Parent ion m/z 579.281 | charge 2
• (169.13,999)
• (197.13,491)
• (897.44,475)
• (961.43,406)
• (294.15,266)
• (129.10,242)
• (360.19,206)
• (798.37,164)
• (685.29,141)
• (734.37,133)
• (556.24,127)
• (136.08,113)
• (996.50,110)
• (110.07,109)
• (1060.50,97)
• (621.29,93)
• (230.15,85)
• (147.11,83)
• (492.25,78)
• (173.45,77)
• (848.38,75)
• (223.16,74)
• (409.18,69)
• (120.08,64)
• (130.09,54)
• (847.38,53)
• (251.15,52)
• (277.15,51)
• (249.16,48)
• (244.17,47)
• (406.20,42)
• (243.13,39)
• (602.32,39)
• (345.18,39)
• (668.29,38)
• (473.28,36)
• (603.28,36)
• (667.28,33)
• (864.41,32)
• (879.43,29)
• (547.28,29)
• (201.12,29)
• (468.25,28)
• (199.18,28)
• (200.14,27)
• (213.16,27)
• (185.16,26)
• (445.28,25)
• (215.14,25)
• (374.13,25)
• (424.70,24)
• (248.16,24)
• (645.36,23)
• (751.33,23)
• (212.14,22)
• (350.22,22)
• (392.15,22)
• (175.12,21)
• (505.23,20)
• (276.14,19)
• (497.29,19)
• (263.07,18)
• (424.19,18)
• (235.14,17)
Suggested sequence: PVYLEFDM(+15.99)K 99%
Intensity explained: 83%; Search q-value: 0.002; Taxon: Sulfurospirillum multivorans
Assigned peaks: 120.08 [F immonium], 129.10 [y_1-H2O], 130.09 [y_1-NH3], 136.08 [Y immonium], 147.11 [y_1], 169.13 [a_2], 197.13 [b_2], 215.14 [internal LE-CO], 230.15 [y_2-CH4SO], 243.13 [internal LE], 249.16 [internal YL-CO], 263.07 [internal DM(+15.99)], 276.14 [y_2-H2O], 277.15 [internal YL], 294.15 [y_2], 345.18 [y_3-CH4SO], 360.19 [b_3], 392.15 [y_3-NH3], 406.20 [internal YLE], 409.18 [y_3], 445.28 [a_4], 473.28 [b_4], 492.25 [y_4-CH4SO], 505.23 [internal LEFD], 547.28 [p-CH4SO²⁺], 556.24 [y_4], 602.32 [b_5], 621.29 [y_5-CH4SO], 667.28 [y_5-H2O], 685.29 [y_5], 734.37 [y_6-CH4SO], 798.37 [y_6], 864.41 [b_7], 897.44 [y_7-CH4SO], 961.43 [y_7], 996.50 [y_8-CH4SO], 1060.50 [y_8]

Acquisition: Organisms in this study: Sulfurospirillum multivorans and Sulfurospirillum cavolei NBRC 109482. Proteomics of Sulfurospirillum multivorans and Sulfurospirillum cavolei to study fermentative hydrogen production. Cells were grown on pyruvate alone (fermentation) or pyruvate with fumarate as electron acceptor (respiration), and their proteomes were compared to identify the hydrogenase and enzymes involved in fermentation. The peptides result from digestion with trypsin. The fragmentation method was HCD, and the measurements were made on Orbitrap Fusion.